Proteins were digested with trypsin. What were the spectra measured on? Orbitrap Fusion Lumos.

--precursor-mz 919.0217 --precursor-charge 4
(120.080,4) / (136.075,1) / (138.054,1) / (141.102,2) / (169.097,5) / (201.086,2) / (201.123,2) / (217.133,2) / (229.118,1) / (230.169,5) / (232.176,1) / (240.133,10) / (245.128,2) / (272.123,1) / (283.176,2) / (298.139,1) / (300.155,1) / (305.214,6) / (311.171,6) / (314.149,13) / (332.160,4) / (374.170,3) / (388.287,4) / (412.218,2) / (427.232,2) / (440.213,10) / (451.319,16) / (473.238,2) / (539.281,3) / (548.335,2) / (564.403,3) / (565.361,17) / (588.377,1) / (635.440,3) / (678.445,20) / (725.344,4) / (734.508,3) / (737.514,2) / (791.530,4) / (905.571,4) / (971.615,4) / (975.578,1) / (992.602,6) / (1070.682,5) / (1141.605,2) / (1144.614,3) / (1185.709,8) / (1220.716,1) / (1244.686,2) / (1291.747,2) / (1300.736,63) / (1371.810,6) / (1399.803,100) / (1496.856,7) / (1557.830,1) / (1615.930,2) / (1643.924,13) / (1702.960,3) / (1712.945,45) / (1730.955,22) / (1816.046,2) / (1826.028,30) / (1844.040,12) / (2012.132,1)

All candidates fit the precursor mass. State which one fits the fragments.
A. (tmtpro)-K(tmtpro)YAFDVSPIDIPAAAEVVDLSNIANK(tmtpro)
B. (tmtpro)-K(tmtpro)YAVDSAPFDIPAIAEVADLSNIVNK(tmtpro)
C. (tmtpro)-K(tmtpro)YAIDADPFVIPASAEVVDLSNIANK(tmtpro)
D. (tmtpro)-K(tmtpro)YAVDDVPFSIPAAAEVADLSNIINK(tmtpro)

The answer is D. b and y ions with a match: 5 for A, 9 for B, 4 for C and 20 for D.

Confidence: 99%
Fragment ions: 451.319 [y1], 565.361 [y2], 678.445 [y3], 791.530 [y4], 905.571 [y5], 992.602 [y6], 1220.716 [y8], 1291.747 [y9], 1244.686 [y21^2], 737.514 [b1], 971.615 [b3], 1070.682 [b4], 1185.709 [b5], 1300.736 [b6], 1399.803 [b7], 1496.856 [b8], 1643.924 [b9], 1730.955 [b10], 1844.040 [b11], 2012.132 [b13], 548.335 [y2-NH3], 975.578 [y6-NH3], 1712.945 [b10-H2O], 1826.028 [b11-H2O], 1371.810 [a7], 1615.930 [a9], 1702.960 [a10], 1816.046 [a11], 141.102 [PA-CO internal], 169.097 [PA internal], 201.086 [AE internal], 201.123 [SI internal], 217.133 [PF-CO internal], 229.118 [EV internal], 240.133 [PAA internal], 245.128 [PF internal], 272.123 [AAE internal], 300.155 [AEV internal], 311.171 [PAAA internal], 314.149 [PFS-H2O internal], 332.160 [PFS internal], 440.213 [PAAAE internal], 539.281 [PAAAEV internal], 120.080 [imm. F], 136.075 [imm. Y], 305.214 [cleaved tag]